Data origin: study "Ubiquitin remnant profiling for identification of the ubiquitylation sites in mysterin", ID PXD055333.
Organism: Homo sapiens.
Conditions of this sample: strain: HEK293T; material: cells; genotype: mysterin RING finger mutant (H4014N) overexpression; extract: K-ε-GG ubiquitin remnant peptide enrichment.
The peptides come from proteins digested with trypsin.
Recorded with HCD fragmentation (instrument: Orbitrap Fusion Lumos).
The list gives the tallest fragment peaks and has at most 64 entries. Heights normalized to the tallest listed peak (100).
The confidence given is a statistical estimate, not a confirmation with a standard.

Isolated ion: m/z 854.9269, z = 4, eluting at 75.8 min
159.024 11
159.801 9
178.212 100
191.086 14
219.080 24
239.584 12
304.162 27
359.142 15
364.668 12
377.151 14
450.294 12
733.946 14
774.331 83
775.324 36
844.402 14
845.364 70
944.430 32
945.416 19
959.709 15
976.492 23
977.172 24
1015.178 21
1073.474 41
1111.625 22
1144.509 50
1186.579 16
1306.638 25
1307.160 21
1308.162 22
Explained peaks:
m/z 774.331: y6
m/z 845.364: y7
m/z 1144.509: y10
m/z 1073.474: y9
m/z 944.430: y8
m/z 304.162: y2
m/z 219.080: b2
m/z 976.492: y26(3+)
m/z 359.142: b4-H2O
m/z 377.151: b4
m/z 844.402: y14(2+)
m/z 191.086: a2
Best hit: MSSALESVTVSDRPLGVSITK[+114.0429]AEVAPEEDER - highly likely, 90%
PTMs: a diglycine remnant of ubiquitin on K21
Elemental formula: C142H238N40O55S
Theoretical neutral mass: 3415.6777 Da
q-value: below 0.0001
Protein match: Cyclic AMP-dependent transcription factor ATF-3 (ATF3, P18847)
Position in protein: 58-88
Taxon: Homo sapiens